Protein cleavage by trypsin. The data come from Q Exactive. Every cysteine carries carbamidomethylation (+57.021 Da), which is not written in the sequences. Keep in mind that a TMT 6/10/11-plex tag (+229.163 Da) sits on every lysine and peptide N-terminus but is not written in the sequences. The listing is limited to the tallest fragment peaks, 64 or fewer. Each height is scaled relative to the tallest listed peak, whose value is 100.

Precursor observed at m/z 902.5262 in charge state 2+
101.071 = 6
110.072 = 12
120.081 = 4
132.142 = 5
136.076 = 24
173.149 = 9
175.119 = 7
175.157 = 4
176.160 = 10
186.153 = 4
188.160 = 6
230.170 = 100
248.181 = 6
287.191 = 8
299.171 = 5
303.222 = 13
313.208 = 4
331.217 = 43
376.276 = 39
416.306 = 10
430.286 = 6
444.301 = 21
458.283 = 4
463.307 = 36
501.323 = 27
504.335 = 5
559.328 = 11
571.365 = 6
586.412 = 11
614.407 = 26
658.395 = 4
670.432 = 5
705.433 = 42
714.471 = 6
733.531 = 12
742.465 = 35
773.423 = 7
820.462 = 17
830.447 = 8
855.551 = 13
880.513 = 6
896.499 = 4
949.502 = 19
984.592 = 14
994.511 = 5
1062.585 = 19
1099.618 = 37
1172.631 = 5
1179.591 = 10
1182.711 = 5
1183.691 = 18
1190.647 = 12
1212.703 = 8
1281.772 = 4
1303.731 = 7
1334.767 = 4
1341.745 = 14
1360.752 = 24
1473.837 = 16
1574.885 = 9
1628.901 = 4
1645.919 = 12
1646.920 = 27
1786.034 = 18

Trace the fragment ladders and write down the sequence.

A neutral mass of 1803.038 Da follows from the precursor at m/z 902.5262 with charge 2+.

y series, C-terminal end first, starting from the mass of water plus a proton (19.018):
y1 376.276: +357.258 = K(+229.16)
y2 463.307: +87.031 = S
y4 705.433: +242.126 = a gap (could be E + L/I, in either order)
y5 820.462: +115.029 = D
y6 949.502: +129.040 = E
y7 1062.585: +113.083 = L/I
y8 1190.647: +128.062 = Q
y9 1303.731: +113.084 = L/I
y10 1360.752: +57.021 = G
y11 1473.837: +113.085 = L/I
The gap from the last y ion to the whole peptide (MH+) is 330.21, which corresponds to T with the terminal +229.16

The b series goes from the N-terminus, and its starting value is a proton (1.007):
b1 331.217: +330.210 = T with the terminal +229.16
b2 444.301: +113.084 = L/I
b3 501.323: +57.022 = G
b4 614.407: +113.084 = L/I
b5 742.465: +128.058 = Q
b6 855.551: +113.086 = L/I
b7 984.592: +129.041 = E
b8 1099.618: +115.026 = D
b9 1212.703: +113.085 = L/I
b10 1341.745: +129.042 = E
Delta mass, final b ion to full peptide (MH+ minus water): 444.29 = a gap (could be K(+229.16) + S, in either order)

Calculated mass 1803.040 Da; matched peptide TIGLQLEDLESK. The steps do not tell L from I, so the letters chosen there are not shown by the ladders.

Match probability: 99%
Marked peaks: 101.07 [immonium Q], 230.17 [whole tag], 299.17 [internal GLQ], 303.22 [a_1], 331.22 [b_1], 376.28 [y_1], 416.31 [a_2], 444.30 [b_2], 463.31 [y_2], 501.32 [b_3], 586.41 [a_4], 614.41 [b_4], 705.43 [y_4], 714.47 [a_5], 742.47 [b_5], 820.46 [y_5], 855.55 [b_6], 949.50 [y_6], 984.59 [b_7], 1062.59 [y_7], 1099.62 [b_8], 1172.63 [y_8-H2O], 1190.65 [y_8], 1212.70 [b_9], 1303.73 [y_9], 1341.75 [b_10], 1360.75 [y_10], 1473.84 [y_11]